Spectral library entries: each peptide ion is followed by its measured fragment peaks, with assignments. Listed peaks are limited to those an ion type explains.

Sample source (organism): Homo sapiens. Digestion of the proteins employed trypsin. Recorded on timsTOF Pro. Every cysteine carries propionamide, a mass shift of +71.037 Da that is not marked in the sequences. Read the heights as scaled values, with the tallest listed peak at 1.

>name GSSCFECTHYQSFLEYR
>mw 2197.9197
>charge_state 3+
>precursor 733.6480
mz|I|Annotation
234.091|0.054|SC-28 internal
262.084|0.042|SC internal
338.182|0.191|y2
388.130|0.073|b4-18
467.225|0.118|y3
535.201|0.052|b5-18
538.197|0.074|SCFE internal
553.206|0.096|b5
580.308|0.177|y4
621.799|0.148|y9^2
656.622|0.285|y14^3
672.325|0.192|y10^2
685.630|0.401|y15^3
714.642|0.067|y16^3
727.378|0.103|y5
727.637|0.056|p-18^3
727.978|0.308|p-17^3
759.343|0.355|y11^2
814.412|0.241|y6
814.861|0.160|y12-18^2
815.363|0.195|y12-18^2+i
823.866|0.830|y12^2
897.401|1.000|y13^2
942.471|0.277|y7
984.423|0.298|y14^2
984.927|0.578|y14^2+i
1018.940|0.068|y15-18^2
1027.939|0.302|y15^2
1105.534|0.162|y8
Posterior probability: 99%

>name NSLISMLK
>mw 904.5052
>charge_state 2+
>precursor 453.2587
mz|I|Annotation
219.081|0.049|SM internal
260.201|0.119|y2
314.151|0.103|ISM-18 internal
315.171|0.060|b3
332.162|0.057|ISM internal
391.237|0.111|y3
411.219|0.045|b4-17
445.249|0.086|LISM internal
460.256|0.043|y4-18
478.270|0.790|y4
591.356|1.000|y5
704.437|0.419|y6
791.464|0.167|y7
Posterior probability: 99%

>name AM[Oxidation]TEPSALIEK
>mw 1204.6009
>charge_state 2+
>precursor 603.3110
mz|I|Annotation
302.121|0.044|b3-18
320.128|0.132|b3
379.228|0.049|y7^2
389.247|0.041|y3
431.160|0.117|b4-18
502.327|0.070|y4
558.785|0.078|y10-18^2
571.309|0.150|p-64^2
573.365|0.095|y5
594.306|0.135|p-18^2
611.342|0.246|PSALIE internal
640.295|0.050|b7-64
660.391|0.086|y6
757.447|1.000|y7
886.492|0.214|y8
969.525|0.047|y9-18
987.533|0.553|y9
Posterior probability: 99%

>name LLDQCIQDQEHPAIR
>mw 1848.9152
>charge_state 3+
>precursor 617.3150
mz|I|Annotation
342.205|0.103|b3
357.178|0.069|LDQ internal
416.722|0.122|y7-18^2
418.140|0.234|DQC internal
456.294|0.754|y4
470.264|0.097|b4
510.192|0.079|DQEH internal
538.278|0.070|y9-18^2
538.757|0.093|y9-17^2
541.923|0.144|y13^3
547.272|0.388|y9^2
593.354|0.463|y5
603.817|0.521|y10^2
611.631|0.100|p-17^3
644.312|0.080|b5
682.323|0.144|y11-17^2
690.837|0.933|y11^2
722.394|0.308|y6
745.864|0.117|y12-18^2
746.359|0.354|b12^2
754.864|0.093|y12^2
773.367|0.083|b13-17^2
803.866|0.076|y13-17^2
804.371|0.131|y13-17^2+i
812.385|1.000|y13^2
833.426|0.066|y7-17
850.453|0.186|y7
868.926|0.179|y14^2
948.454|0.090|y8-17
965.480|0.535|y8
1093.535|0.315|y9
1206.618|0.160|y10
Posterior probability: 99%